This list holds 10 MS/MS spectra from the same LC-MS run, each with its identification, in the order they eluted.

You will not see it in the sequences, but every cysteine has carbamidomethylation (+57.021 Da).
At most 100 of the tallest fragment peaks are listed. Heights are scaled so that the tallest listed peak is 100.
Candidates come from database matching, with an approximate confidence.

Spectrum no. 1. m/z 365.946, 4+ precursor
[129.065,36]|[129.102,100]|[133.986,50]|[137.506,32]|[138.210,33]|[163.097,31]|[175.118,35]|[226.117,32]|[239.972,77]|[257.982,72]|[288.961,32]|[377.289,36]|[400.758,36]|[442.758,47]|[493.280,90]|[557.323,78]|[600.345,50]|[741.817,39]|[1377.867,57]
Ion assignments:
y1+: 175.118
y6+: 600.345
y8++: 442.758
y9++: 493.280
y10++: 557.323
Potential peptides:
  MTDKTQRPSAGLR 90%
Mods: none; Matched intensity: 31%

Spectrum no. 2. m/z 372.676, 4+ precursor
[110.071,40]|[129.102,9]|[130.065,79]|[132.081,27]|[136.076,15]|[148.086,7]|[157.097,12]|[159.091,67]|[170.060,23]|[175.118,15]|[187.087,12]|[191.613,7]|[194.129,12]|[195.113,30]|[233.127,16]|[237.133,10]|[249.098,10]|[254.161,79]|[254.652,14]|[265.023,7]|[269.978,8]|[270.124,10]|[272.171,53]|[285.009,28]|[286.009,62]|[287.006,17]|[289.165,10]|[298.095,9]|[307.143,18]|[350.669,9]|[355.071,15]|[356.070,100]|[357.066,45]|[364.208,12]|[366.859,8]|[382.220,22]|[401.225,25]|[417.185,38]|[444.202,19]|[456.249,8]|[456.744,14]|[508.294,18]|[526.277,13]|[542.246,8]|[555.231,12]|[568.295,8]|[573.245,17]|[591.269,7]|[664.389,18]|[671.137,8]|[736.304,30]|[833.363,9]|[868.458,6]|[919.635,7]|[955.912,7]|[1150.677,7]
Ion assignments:
y2+: 307.143
y3+: 444.202
y4+: 573.245
y5+: 736.304
y6+: 833.363
y6++: 417.185
b2+: 254.161
b3+: 382.220
b3++: 191.613
b4+: 568.295
b9++: 591.269
y1-H2O+: 129.102
y4-H2O+: 555.231
b2-NH3+: 237.133
b3-H2O+: 364.208
H immonium: 110.071
Y immonium: 136.076
W immonium: 159.091
Potential peptides:
  RPQWSPYEHCK 99%
Mods: only the fixed ones; Matched intensity: 35%

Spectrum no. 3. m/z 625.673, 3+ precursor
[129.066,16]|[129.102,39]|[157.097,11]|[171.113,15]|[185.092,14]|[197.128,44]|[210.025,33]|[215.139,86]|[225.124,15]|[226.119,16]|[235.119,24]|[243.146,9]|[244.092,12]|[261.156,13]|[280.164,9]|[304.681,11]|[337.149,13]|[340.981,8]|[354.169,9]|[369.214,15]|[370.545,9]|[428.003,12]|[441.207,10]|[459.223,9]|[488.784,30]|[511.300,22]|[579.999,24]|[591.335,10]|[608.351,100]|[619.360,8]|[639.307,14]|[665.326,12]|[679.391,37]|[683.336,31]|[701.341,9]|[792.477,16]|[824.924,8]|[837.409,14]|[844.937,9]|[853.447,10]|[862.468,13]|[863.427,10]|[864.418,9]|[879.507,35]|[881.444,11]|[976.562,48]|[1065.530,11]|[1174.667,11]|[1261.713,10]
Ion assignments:
y2+: 261.156
y4+: 511.300
y5+: 608.351
y5++: 304.681
y6+: 679.391
y7+: 792.477
y8+: 879.507
y9+: 976.562
y9++: 488.784
y11+: 1174.667
b6+: 701.341
y1-H2O+: 129.102
y2-H2O+: 243.146
b2-H2O+: 225.124
b3-H2O+: 354.169
b6-H2O+: 683.336
b8-H2O+: 881.444
b10-H2O+: 1065.530
a2+: 215.139
internal SP-CO: 157.097
internal SP: 185.092
internal PH: 235.119
internal EN: 244.092
internal PSIA: 369.214
internal ENKS: 459.223
Potential peptides:
  EIENKSPTPSIAPHLNK 99%
Mods: none; Matched intensity: 65%

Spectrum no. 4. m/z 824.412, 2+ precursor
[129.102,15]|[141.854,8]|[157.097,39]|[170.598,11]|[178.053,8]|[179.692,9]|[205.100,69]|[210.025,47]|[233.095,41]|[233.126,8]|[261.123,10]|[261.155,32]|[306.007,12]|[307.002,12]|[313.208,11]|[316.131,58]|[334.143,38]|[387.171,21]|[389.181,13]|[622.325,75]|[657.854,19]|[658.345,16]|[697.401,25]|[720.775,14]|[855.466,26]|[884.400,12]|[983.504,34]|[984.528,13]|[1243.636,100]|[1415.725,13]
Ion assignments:
y2+: 261.155
y6+: 697.401
y8+: 855.466
y11+: 1243.636
y11++: 622.325
y13+: 1415.725
b2+: 233.095
b3+: 334.143
y1-H2O+: 129.102
b3-H2O+: 316.131
b4-H2O+: 387.171
a2+: 205.100
internal PY-CO: 233.126
internal PY: 261.123
internal PYQ: 389.181
Potential peptides:
  TMTAPYQSAHSLVNK 90%
Mods: none; Matched intensity: 67%

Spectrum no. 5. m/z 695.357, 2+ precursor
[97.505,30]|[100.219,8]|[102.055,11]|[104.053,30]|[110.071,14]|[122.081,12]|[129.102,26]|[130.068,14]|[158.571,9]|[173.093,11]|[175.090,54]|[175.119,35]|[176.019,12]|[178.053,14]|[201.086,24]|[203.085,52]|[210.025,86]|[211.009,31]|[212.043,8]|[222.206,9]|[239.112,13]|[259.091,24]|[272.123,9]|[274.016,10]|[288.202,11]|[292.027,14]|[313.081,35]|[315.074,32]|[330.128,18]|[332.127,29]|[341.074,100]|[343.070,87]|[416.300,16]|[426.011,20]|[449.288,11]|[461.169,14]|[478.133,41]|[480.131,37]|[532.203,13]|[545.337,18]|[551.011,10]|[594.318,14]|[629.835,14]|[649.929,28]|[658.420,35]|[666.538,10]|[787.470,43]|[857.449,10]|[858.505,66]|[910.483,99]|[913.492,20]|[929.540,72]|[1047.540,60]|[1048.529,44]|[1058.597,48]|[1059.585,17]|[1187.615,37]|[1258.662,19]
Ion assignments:
y1+: 175.119
y2+: 288.202
y3+: 416.300
y4+: 545.337
y5+: 658.420
y6+: 787.470
y7+: 858.505
y8+: 929.540
y9+: 1058.597
y10+: 1187.615
y10++: 594.318
y11+: 1258.662
y11++: 629.835
b2+: 203.085
b3+: 332.127
b4+: 461.169
b5+: 532.203
a2+: 175.090
internal EAA: 272.123
internal AEE: 330.128
E immonium: 102.055
M immonium: 104.053
Potential peptides:
  MAEEAAELEKLR 99%
Mods: none; Matched intensity: 39%

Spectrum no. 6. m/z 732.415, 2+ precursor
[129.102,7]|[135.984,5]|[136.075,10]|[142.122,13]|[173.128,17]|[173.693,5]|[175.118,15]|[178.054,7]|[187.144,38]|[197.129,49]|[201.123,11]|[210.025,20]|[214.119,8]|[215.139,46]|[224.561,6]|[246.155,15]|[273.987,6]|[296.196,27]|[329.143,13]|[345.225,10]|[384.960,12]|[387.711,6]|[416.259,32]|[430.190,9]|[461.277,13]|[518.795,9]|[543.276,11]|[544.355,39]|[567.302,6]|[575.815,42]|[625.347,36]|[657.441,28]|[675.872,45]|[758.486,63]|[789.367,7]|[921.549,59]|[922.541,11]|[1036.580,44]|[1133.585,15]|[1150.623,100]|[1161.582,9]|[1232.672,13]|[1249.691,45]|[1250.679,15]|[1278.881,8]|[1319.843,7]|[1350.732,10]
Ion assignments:
y1+: 175.118
y2+: 246.155
y3+: 345.225
y4+: 416.259
y5+: 544.355
y6+: 657.441
y7+: 758.486
y8+: 921.549
y8++: 461.277
y9+: 1036.580
y9++: 518.795
y10+: 1150.623
y10++: 575.815
y11+: 1249.691
y11++: 625.347
y12+: 1350.732
y12++: 675.872
b2+: 215.139
b5+: 543.276
y10-NH3+: 1133.585
y10-NH3++: 567.302
y11-NH3+: 1232.672
b2-H2O+: 197.129
b3-H2O+: 296.196
b7-H2O+: 789.367
a2+: 187.144
internal TV-CO: 173.128
internal TV: 201.123
internal VN: 214.119
internal VND: 329.143
internal TVND: 430.190
Y immonium: 136.075
Potential peptides:
  ITVNDYTIKAVAR 99%
Mods: none; Matched intensity: 87%

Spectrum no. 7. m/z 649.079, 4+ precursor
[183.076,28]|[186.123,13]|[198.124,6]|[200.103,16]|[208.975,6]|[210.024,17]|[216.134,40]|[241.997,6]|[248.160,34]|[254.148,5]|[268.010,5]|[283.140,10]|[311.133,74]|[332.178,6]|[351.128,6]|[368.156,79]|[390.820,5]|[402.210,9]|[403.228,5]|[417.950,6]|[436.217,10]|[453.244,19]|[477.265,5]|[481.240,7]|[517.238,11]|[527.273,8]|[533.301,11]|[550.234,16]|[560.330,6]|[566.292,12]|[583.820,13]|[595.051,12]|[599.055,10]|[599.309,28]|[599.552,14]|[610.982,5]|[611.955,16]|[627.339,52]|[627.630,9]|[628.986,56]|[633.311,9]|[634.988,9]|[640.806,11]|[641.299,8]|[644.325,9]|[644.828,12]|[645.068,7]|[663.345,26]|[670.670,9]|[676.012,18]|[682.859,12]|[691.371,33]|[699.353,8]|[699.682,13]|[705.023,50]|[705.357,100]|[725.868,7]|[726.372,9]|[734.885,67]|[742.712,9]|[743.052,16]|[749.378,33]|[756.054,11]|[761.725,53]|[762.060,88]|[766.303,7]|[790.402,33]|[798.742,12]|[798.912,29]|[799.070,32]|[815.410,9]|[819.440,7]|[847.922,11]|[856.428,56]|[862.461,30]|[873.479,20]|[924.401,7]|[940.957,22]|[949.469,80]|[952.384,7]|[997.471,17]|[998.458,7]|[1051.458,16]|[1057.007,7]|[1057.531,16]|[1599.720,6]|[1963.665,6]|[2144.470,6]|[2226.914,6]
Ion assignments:
y3+: 403.228
y4+: 566.292
y5+: 663.345
y5++: 332.178
y7+: 873.479
y9++: 583.820
y10++: 627.339
y11++: 691.371
y12++: 734.885
y13++: 798.912
y14++: 856.428
y15++: 949.469
y15+++: 633.311
y16+++: 676.012
y17+++: 705.023
y18+++: 742.712
y19+++: 761.725
b2+: 183.076
b3+: 311.133
b4+: 368.156
b5+: 481.240
b9+: 997.471
b17+++: 644.325
y11-NH3++: 682.859
y12-NH3++: 726.372
y13-NH3++: 790.402
y14-NH3++: 847.922
y15-NH3++: 940.957
b4-NH3+: 351.128
a3+: 283.140
a5+: 453.244
prec-NH3++++: 644.828
internal SK-H2O: 198.124
internal AQ: 200.103
internal SK: 216.134
internal SKW: 402.210
internal SKWD: 517.238
y17+++ isotope: 705.357
y18+++ isotope: 743.052
y19+++ isotope: 762.060
Potential peptides:
  [-17.0265]-QAQGISKWDQSQSHRPLPYVER 99%
Mods: cyclisation to pyroglutamate on the N-terminus; Matched intensity: 66%

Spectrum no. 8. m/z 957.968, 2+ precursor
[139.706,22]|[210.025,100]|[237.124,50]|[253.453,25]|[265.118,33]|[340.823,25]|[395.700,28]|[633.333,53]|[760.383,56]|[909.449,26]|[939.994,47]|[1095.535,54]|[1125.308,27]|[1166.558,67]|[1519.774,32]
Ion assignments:
y5+: 633.333
y7+: 909.449
y8+: 1095.535
y9+: 1166.558
y12+: 1519.774
y12++: 760.383
b2+: 265.118
a2+: 237.124
Potential peptides:
  TYMPQKAWFEPYTPR 90%
Mods: none; Matched intensity: 58%

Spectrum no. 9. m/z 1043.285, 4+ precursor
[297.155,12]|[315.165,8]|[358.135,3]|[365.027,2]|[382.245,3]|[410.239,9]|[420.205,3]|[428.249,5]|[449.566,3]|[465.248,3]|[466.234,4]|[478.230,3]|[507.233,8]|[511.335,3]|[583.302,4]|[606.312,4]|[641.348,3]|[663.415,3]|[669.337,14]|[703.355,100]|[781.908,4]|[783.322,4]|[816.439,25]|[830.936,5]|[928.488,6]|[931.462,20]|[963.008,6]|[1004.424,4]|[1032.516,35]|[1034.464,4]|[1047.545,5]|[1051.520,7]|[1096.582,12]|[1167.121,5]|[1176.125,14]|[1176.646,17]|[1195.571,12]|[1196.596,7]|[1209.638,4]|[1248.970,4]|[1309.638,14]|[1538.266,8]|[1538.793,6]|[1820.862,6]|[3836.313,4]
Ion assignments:
y3+: 420.205
y4+: 507.233
y5+: 606.312
y6+: 703.355
y7+: 816.439
y8+: 931.462
y8++: 466.234
y9+: 1032.516
y10+: 1195.571
y11+: 1309.638
b3+: 315.165
b4+: 428.249
b8+: 928.488
b10+: 1096.582
b23++: 1176.125
b3-H2O+: 297.155
b4-H2O+: 410.239
b15-NH3++: 781.908
b16-H2O++: 830.936
b23-H2O++: 1167.121
internal NEN: 358.135
internal PKQM[+15.9949]PA: 669.337
Potential peptides:
  VQSIPKQM[+15.9949]PAPDVATVAATSKLTPAVNENYTDIPVSNMR 90%
Mods: oxidation on M8; Matched intensity: 74%

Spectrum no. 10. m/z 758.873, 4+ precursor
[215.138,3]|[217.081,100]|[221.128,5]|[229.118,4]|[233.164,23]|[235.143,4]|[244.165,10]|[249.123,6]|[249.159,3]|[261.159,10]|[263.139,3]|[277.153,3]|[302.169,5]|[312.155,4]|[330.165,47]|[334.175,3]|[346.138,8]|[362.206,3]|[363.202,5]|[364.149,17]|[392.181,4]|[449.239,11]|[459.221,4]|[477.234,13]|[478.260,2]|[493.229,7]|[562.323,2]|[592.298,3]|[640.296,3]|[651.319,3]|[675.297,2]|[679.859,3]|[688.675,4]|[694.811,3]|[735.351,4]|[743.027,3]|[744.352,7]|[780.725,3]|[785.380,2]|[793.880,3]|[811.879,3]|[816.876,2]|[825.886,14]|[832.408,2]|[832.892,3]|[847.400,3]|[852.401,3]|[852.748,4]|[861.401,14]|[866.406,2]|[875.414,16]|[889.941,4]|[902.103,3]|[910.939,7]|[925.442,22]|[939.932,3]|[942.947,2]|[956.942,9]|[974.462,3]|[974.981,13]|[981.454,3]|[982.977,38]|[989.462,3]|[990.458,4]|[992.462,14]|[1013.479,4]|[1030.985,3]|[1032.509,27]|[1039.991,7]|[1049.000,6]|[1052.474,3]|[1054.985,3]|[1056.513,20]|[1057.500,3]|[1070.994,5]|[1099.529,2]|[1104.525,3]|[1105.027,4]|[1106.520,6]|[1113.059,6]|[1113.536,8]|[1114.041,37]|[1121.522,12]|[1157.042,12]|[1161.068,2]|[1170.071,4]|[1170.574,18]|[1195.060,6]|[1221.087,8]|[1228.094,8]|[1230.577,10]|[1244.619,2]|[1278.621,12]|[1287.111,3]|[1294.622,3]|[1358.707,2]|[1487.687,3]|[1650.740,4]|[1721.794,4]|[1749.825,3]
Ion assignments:
y2+: 244.165
y4+: 478.260
y12+: 1358.707
y12++: 679.859
y15++: 889.941
y17++: 982.977
y18++: 1032.509
y18+++: 688.675
y19++: 1114.041
y19+++: 743.027
y20++: 1170.574
y20+++: 780.725
y21++: 1228.094
y22++: 1278.621
y22+++: 852.748
b2+: 217.081
b3+: 330.165
b4+: 477.234
b22+++: 852.401
y17-NH3++: 974.462
y19-H2O++: 1105.027
b3-H2O+: 312.155
b4-H2O+: 459.221
b6-H2O+: 675.297
a3+: 302.169
a4+: 449.239
internal FT-CO: 221.128
internal DI: 229.118
internal LF-CO: 233.164
internal YV-CO: 235.143
internal FT: 249.123
internal IY-CO: 249.159
internal LF: 261.159
internal YV: 263.139
internal IY: 277.153
internal VYA: 334.175
internal FTD-H2O: 346.138
internal LFT: 362.206
internal YAK: 363.202
internal FTD: 364.149
internal DIY: 392.181
internal TDIY: 493.229
Potential peptides:
  SELFTDIYVGEQYEHRTTQGTVYAKP 90%
Mods: none; Matched intensity: 59%

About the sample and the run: The study covers Leishmania tarentolae and Trypanosoma cruzi cruzi. The protease here was trypsin. Measured on Q Exactive.